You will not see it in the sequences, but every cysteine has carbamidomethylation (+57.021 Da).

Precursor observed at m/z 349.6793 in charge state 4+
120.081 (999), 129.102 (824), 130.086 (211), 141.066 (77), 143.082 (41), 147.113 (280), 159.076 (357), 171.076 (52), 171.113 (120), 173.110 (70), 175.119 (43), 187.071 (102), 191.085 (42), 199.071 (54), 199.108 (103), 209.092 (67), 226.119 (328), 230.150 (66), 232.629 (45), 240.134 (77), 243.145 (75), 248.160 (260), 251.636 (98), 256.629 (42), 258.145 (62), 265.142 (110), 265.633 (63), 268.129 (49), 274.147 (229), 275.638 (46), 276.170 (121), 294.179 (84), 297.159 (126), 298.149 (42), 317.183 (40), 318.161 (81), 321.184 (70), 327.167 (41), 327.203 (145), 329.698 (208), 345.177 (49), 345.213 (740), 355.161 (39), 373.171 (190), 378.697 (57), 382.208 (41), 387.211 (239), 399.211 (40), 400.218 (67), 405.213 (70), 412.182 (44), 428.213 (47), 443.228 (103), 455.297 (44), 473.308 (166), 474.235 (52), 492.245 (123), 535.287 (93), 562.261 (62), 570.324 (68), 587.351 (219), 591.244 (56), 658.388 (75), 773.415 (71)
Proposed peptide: FKESMDANKPTK - 0.99
Modified residues: none
Formula: C60H98N16O20S
Mass error: +1.2 ppm
Backbone bonds with an ion: 10 of 11
Source protein: Growth arrest-specific protein 2 (GAS2, O43903)
Position in protein: 78-89
Taxon: Homo sapiens
Fragment annotation: 120.081 immonium F | 129.102 y1-H2O | 130.086 y1-NH3 | 147.113 y1 | 159.076 DA-CO internal | 171.113 PT-CO internal | 173.110 y3^2 | 187.071 DA internal | 199.108 PT internal | 230.150 y2-H2O | 240.134 KE-H2O internal | 243.145 NK internal | 248.160 y2 | 258.145 KE internal | 276.170 b2 | 294.179 y5^2 | 321.184 y6-NH3^2 | 327.203 y3-H2O | 329.698 y6^2 | 345.177 precursor-H2O^4 | 345.213 y3 | 378.697 y7-NH3^2 | 387.211 y7^2 | 405.213 b3 | 455.297 y4-H2O | 473.308 y4 | 474.235 b4-H2O | 492.245 b4 | 570.324 y5-NH3 | 587.351 y5 | 658.388 y6 | 773.415 y7

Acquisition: Organism(s): Homo sapiens. Experimental condition: clinical group: histologically normal; time: fetal; material: liver; extract: basic reversed-phase peptide fractionation; method: basic reversed-phase fractionation, LTQ Orbitrap Elite; fraction: 17. Digest: trypsin. Dissociation method: HCD.